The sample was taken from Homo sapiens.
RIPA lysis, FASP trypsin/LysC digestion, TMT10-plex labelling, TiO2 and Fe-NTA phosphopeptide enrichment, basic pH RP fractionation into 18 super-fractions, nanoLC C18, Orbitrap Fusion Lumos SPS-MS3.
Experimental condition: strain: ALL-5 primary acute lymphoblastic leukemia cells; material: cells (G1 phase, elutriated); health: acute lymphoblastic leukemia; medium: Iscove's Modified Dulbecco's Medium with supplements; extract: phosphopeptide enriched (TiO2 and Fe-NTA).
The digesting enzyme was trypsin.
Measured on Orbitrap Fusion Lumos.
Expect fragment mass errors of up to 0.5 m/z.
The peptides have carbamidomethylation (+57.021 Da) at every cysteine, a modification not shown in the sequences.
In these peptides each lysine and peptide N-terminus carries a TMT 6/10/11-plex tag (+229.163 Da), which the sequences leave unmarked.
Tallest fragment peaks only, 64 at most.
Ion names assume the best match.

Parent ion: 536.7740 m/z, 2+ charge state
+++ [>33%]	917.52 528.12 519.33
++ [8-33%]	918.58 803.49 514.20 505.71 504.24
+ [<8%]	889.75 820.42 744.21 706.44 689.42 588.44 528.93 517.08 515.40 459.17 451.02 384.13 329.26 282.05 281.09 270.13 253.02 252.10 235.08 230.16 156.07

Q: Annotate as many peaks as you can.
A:
156.07 → y1+ +H
270.13 → y2+ +N
384.13 → y3+ +N
329.26 → b1+ +V
588.44 → b3+ +CV
689.42 → b4+ +T
803.49 → b5+ +N
917.52 → b6+ +N
252.10 → y2-H2O+
528.12 → prec-H2O++
918.58 → b6+ 13C

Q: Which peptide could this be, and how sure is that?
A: VCVTNNH
Confidence: firm, 99%

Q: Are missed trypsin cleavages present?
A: Missed sites: 0.